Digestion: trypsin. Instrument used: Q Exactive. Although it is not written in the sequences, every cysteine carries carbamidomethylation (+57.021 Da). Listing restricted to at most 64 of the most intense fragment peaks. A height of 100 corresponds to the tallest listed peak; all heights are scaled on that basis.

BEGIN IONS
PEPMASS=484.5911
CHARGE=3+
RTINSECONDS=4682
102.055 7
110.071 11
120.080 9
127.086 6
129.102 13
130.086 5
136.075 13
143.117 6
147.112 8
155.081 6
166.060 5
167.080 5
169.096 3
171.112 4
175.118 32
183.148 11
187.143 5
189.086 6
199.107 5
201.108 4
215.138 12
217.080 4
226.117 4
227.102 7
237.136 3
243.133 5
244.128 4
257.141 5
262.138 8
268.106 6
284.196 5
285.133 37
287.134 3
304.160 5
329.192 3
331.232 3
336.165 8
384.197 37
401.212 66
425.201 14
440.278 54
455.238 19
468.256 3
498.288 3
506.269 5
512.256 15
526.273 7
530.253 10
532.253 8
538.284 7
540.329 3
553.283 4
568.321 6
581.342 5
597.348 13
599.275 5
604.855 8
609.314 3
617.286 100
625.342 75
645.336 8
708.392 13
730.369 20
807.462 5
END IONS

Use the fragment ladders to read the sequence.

Converting the precursor at m/z 484.5911 (3+) to neutral mass gives 1450.751 Da.

y series read C-terminus first; origin at water plus a proton (19.018):
y1 175.118: +156.100 = R
y2 304.160: +129.042 = E
y3 401.212: +97.052 = P
y4 530.253: +129.041 = E
y5 617.286: +87.033 = S
y6 730.369: +113.083 = L/I
From the last y ion up to MH+: 721.39 = unidentified residues

b ions, from the N-terminus, starting at a proton (1.007):
b2 285.133: +284.126 = tentatively F + H, order unknown
b3 384.197: +99.064 = V
b4 455.238: +71.041 = A
b5 568.321: +113.083 = L/I
b6 625.342: +57.021 = G

From b 625.342, y 730.369 and the neutral mass: 97.06 = P

From these steps alone: {284.126}VALGPLSEPER. Leu and Ile weigh the same, so both are written L.

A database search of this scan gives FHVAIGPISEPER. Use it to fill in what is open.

FH weighs 284.127, for the gap of 284.126.
Total: 1450.757 Da calculated, 1450.751 Da from the precursor.

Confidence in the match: very high
Interpreted peaks:
175.118	y1
304.160	y2
401.212	y3
201.108	y3++
530.253	y4
617.286	y5
730.369	y6
285.133	b2
384.197	b3
455.238	b4
568.321	b5
625.342	b6
287.134	y2-NH3
599.275	y5-H2O
257.141	a2
540.329	a5
597.348	a6
127.086	int(GP-CO)
143.117	int(VA-CO)
155.081	int(GP)
171.112	int(VA)
189.086	int(SE-CO)
199.107	int(EP-CO)
217.080	int(SE)
227.102	int(EP)
237.136	int(HV)
284.196	int(VAI)
102.055	imm. E
110.071	imm. H
120.080	imm. F